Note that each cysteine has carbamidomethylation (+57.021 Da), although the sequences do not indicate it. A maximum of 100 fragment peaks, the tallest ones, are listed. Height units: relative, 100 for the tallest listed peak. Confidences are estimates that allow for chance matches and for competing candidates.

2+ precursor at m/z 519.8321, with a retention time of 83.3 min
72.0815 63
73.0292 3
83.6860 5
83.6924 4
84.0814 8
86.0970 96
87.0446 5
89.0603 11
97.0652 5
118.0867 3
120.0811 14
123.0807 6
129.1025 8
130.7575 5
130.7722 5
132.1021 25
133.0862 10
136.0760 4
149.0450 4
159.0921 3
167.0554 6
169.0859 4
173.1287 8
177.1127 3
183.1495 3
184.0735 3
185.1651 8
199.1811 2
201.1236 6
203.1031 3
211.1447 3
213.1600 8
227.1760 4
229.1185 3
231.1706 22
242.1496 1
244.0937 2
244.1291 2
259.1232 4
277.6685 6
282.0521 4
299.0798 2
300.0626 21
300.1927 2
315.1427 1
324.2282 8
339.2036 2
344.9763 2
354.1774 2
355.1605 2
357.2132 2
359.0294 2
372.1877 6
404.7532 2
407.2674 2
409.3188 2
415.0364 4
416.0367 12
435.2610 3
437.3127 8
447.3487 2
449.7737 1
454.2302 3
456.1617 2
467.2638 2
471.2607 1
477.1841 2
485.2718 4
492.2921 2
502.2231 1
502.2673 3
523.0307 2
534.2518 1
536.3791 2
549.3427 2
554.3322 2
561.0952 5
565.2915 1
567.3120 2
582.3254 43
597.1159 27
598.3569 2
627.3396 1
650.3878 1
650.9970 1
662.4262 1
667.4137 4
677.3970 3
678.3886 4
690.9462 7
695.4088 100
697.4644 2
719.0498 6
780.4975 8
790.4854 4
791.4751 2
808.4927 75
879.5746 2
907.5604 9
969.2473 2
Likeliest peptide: KDQPIILVL
Reliability: high
Chemical formula: C49H87N11O13 | Monoisotopic mass: 1037.6485 Da | Precursor mass error: +1.1 ppm | Backbone bonds with an ion: 6 of 8 | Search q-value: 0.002 | Protein: Malate dehydrogenase, cytoplasmic (MDH1, P40925) | Residues: 32-40 | Protein's organism: Homo sapiens | Residues whose order the peaks leave open: K1-D2, P4-I5
Annotated peaks:
132.1021 → y1
231.1706 → y2
244.1291 → b2
372.1877 → b3
582.3254 → b5
695.4088 → b6
808.4927 → b7
404.7532 → b7++
907.5604 → b8
213.1600 → y2-H2O
354.1774 → b3-H2O
355.1605 → b3-NH3
677.3970 → b6-H2O
678.3886 → b6-NH3
339.2036 → b6-H2O++
790.4854 → b7-H2O
554.3322 → a5
667.4137 → a6
780.4975 → a7
183.1495 → int PI-CO
199.1811 → int II-CO
211.1447 → int PI
227.1760 → int II
244.0937 → int DQ
324.2282 → int PII
437.3127 → int PIIL
454.2302 → int DQPI
536.3791 → int PIILV
72.0815 → immonium V
84.0814 → immonium K-NH3
86.0970 → immonium L/I

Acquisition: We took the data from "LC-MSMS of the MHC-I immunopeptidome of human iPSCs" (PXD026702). Species: Homo sapiens. The study profiles MHC class I-presented peptides of human induced pluripotent stem cells to find pluripotency-associated peptides that could serve as shared tumor-specific antigens. Three iPSC lines were analysed either untreated or after interferon gamma treatment to raise MHC-I levels, each in two technical injections. The sample: strain: Fibro-iPSC; material: cells; treatment: untreated; extract: MHC class I immunoprecipitation (W6/32). Data were acquired on peptides that had not been treated with a protease. Data were collected on Q Exactive HF.